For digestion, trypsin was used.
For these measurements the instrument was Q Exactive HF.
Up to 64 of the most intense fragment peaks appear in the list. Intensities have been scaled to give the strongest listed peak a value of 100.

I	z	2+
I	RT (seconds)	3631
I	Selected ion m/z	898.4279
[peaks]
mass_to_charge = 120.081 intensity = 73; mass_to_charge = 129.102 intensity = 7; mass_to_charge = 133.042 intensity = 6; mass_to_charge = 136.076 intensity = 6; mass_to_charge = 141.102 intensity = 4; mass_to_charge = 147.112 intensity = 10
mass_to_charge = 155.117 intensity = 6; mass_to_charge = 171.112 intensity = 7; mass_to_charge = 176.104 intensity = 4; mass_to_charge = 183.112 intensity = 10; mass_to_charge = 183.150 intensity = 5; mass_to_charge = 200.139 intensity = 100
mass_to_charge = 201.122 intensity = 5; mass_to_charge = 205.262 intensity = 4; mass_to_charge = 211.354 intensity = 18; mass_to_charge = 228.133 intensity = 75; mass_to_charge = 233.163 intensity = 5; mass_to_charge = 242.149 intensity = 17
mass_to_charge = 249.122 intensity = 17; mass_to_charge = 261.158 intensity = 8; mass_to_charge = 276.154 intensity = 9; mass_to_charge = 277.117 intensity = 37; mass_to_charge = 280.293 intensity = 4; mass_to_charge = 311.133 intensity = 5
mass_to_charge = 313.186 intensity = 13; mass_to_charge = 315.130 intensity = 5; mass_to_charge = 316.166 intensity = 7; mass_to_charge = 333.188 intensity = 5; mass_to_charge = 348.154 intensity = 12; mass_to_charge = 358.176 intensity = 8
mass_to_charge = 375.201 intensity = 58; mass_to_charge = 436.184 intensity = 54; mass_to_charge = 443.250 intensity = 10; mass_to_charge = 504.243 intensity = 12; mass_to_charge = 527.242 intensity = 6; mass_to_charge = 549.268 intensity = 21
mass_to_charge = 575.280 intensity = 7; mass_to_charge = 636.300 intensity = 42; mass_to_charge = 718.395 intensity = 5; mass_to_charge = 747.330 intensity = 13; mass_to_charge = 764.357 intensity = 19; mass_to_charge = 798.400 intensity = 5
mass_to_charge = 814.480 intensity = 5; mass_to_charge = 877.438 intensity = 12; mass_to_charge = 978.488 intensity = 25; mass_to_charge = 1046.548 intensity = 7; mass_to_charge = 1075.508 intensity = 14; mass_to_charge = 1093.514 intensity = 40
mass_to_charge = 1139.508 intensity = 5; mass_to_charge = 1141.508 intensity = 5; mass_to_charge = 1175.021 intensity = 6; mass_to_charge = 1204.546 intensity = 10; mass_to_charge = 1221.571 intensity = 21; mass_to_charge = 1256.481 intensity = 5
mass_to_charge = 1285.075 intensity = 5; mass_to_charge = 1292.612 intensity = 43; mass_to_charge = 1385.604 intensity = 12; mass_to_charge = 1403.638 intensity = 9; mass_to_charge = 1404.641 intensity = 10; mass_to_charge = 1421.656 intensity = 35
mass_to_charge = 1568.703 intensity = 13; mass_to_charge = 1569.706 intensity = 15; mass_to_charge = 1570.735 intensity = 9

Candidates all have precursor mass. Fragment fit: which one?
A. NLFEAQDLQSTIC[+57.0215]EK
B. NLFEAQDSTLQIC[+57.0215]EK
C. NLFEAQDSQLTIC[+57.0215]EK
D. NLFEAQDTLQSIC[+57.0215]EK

The answer is NLFEAQDTLQSIC[+57.0215]EK, option D.

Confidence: 99%
Fragment assignments:
120.081 imm. F
129.102 y1-H2O
133.042 imm. C(cam)
147.112 y1
183.112 internal-SI-H2O
200.139 a2
201.122 internal-SI
228.133 b2
233.163 internal-LF-CO
242.149 internal-LQ
249.122 internal-FE-CO
261.158 internal-LF
276.154 y2
277.117 internal-FE
315.130 internal-AQD
348.154 internal-FEA
358.176 b3-NH3
375.201 b3
436.184 y3
504.243 b4
549.268 y4
575.280 b5
636.300 y5
747.330 y6-NH3
764.357 y6
877.438 y7
978.488 y8
1075.508 y9-H2O
1093.514 y9
1204.546 y10-NH3
1221.571 y10
1292.612 y11
1403.638 y12-H2O
1404.641 y12-H2O M+1
1421.656 y12